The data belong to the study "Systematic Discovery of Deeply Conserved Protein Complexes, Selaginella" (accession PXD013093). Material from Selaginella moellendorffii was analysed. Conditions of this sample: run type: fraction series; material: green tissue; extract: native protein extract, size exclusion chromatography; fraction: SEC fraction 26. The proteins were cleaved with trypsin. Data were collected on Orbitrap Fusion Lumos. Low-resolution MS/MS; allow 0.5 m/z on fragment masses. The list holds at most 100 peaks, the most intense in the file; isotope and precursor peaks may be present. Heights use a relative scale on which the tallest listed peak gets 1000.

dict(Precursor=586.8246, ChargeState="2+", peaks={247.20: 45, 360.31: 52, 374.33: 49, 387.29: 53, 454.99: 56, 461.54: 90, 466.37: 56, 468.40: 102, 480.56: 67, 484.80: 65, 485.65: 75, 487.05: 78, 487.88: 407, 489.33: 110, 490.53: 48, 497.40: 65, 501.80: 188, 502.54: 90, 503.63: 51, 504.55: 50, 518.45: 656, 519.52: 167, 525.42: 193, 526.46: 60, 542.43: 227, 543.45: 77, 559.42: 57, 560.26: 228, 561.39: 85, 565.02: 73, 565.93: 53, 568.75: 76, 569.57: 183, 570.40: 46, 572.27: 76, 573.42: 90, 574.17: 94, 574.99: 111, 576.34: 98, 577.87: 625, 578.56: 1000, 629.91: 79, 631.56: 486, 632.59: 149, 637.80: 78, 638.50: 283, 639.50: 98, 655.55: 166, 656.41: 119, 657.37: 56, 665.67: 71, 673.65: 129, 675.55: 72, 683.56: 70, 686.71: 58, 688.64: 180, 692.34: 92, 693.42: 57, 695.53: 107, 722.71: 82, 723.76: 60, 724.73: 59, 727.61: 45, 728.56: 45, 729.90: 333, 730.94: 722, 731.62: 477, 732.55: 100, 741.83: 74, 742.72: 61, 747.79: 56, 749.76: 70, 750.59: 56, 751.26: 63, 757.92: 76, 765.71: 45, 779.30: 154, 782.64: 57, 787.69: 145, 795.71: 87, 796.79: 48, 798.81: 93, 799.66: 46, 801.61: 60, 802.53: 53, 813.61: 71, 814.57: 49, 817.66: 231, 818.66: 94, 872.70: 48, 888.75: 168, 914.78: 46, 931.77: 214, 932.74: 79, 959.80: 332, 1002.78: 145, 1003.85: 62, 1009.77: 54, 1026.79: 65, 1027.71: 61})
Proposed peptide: GLANWLGSNLK (0.99)
Modified residues: none; Chemical formula: C53H85N15O15; Calculated mass: 1171.6350 Da; Error: -0.3 ppm; Explained intensity: 33%; Bond coverage: 8 of 10; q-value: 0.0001
Peak annotations: 374.33 = y3, 461.54 = y4, 518.45 = y5, 519.52 = y5 M+1, 525.42 = b5-NH3, 526.46 = b5-NH3 M+1, 542.43 = b5, 543.45 = b5 M+1, 577.87 = prec-H2O^2+, 631.56 = y6, 632.59 = y6 M+1, 638.50 = b6-NH3, 639.50 = b6-NH3 M+1, 655.55 = b6, 695.53 = b7-NH3, 782.64 = b8-NH3, 817.66 = y7, 818.66 = y7 M+1, 931.77 = y8, 932.74 = y8 M+1, 1002.78 = y9, 1003.85 = y9 M+1, 1009.77 = b10-NH3, 1026.79 = b10